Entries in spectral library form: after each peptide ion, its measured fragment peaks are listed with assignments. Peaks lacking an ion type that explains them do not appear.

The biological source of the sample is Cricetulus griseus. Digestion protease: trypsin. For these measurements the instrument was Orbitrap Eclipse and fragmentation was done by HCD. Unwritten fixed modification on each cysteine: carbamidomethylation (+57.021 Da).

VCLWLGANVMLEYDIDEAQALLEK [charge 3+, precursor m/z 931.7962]
'258.145' '40' y2-H2O
'260.107' '32' b2
'276.156' '20' y2
'373.192' '34' b3
'389.241' '44' y3
'502.317' '26' y4
'772.452' '22' y7
'901.505' '28' y8
'914.456' '33' b8
'1013.527' '44' b9
'1016.524' '100' y9
'1129.600' '34' y10
'1244.635' '27' y11
'1407.719' '35' y12
Assignment confidence: confident, 99%